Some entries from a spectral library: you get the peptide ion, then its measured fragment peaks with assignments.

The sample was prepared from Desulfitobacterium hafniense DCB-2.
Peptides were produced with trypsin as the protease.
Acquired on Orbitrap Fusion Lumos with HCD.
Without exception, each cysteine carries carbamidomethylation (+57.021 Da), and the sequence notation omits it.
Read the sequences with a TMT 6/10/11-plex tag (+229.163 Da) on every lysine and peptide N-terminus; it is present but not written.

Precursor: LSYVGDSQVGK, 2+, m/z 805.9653
mz=101.27 i=3
mz=101.30 i=3
mz=101.32 i=4
mz=102.76 i=2
mz=103.08 i=2
mz=107.17 i=4
mz=107.18 i=3
mz=107.18 i=3
mz=107.94 i=3
mz=113.53 i=3
mz=113.58 i=3
mz=113.59 i=3
mz=116.07 i=3
mz=120.08 i=4
mz=120.30 i=3
mz=120.51 i=3
mz=120.56 i=2
mz=120.61 i=3
mz=132.91 i=3
mz=136.08 i=4 ann=Y immonium
mz=136.61 i=4
mz=137.29 i=3
mz=145.47 i=3
mz=145.82 i=5
mz=145.86 i=4
mz=156.10 i=4
mz=156.13 i=5
mz=156.13 i=4
mz=157.10 i=5
mz=159.54 i=3
mz=161.18 i=4
mz=167.48 i=3
mz=167.49 i=4
mz=173.15 i=3
mz=173.47 i=3
mz=176.16 i=5
mz=178.25 i=58
mz=180.09 i=5
mz=180.12 i=5
mz=183.15 i=5
mz=186.15 i=4
mz=188.16 i=6
mz=194.21 i=4
mz=212.54 i=5
mz=214.52 i=4
mz=217.13 i=11
mz=220.57 i=4
mz=223.11 i=4
mz=228.69 i=4
mz=229.17 i=4
mz=230.17 i=100 ann=cleaved tag
mz=230.18 i=8
mz=263.96 i=5
mz=265.09 i=5
mz=271.30 i=4
mz=278.67 i=5
mz=297.73 i=4
mz=315.26 i=18 ann=a1
mz=331.22 i=6
mz=343.26 i=17 ann=b1
mz=359.22 i=6
mz=363.59 i=4
mz=376.28 i=16 ann=y1
mz=398.74 i=4
mz=408.73 i=4
mz=412.28 i=7 ann=b2-H2O
mz=430.29 i=27 ann=b2
mz=433.30 i=27 ann=y2
mz=447.47 i=4
mz=454.35 i=5
mz=492.30 i=4
mz=496.27 i=4
mz=517.52 i=6
mz=532.37 i=6 ann=y3
mz=542.35 i=4
mz=565.36 i=13 ann=a3
mz=593.35 i=19 ann=b3
mz=692.42 i=12 ann=b4
mz=731.89 i=4
mz=747.46 i=18 ann=y5
mz=796.96 i=5 ann=prec-H2O++
mz=838.54 i=4
mz=864.47 i=18 ann=b6
mz=919.51 i=16 ann=y7
mz=977.48 i=4
mz=1018.58 i=5 ann=y8
mz=1051.57 i=13 ann=a8
mz=1079.56 i=16 ann=b8
mz=1178.63 i=5 ann=b9
mz=1268.68 i=13 ann=y10
mz=1381.75 i=11
mz=1452.79 i=10
mz=1455.81 i=7
mz=1456.80 i=7
Posterior probability: 0.99